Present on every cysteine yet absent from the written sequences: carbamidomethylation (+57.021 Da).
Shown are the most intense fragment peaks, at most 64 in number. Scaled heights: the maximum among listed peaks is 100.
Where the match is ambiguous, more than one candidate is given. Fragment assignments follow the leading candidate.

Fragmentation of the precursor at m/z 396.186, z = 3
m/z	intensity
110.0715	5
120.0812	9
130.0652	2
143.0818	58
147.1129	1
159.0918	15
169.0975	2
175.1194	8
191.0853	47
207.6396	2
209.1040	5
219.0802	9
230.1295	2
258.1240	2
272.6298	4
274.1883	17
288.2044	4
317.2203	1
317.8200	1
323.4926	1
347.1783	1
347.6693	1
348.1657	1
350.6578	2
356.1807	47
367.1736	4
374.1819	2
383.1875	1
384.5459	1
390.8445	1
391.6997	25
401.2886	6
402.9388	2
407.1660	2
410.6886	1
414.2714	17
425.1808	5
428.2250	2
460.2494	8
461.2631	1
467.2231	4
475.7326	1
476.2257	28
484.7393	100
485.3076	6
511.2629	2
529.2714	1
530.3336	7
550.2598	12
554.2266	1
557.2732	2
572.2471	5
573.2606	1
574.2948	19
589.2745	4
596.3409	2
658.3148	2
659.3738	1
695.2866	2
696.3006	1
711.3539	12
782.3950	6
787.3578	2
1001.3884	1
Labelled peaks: 175.1194 (y1), 274.1883 (y2), 460.2494 (y4), 574.2948 (y5), 711.3539 (y6), 356.1807 (y6++), 782.3950 (y7), 391.6997 (y7++), 484.7393 (y8++), 323.4926 (y8+++), 550.2598 (y9++), 367.1736 (y9+++), 219.0802 (b2), 557.2732 (y5-NH3), 347.1783 (y6-H2O++), 347.6693 (y6-NH3++), 383.1875 (y7-NH3++), 475.7326 (y8-H2O++), 476.2257 (y8-NH3++), 191.0853 (a2), 209.1040 (internal AH), 230.1295 (internal WA-CO), 258.1240 (internal WA), 110.0715 (imm(H)), 159.0918 (imm(W))
First choice: SMWAHNGEVR
Conf.: 0.99
Elemental formula: C50H75N17O15S | Calculated mass: 1185.5349 Da | Share of listed intensity explained: 69% | Backbone bonds with an ion: 8 of 9 | Protein match: Protocadherin beta-5 (PCDHB5, Q9Y5E4) | Protein positions: 615-624 | Taxon: Homo sapiens | Neutral mass: 1185.536 Da | Residues whose order the peaks leave open: G7-E8

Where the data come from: The analysed material came from Homo sapiens. How were the ions fragmented? By HCD.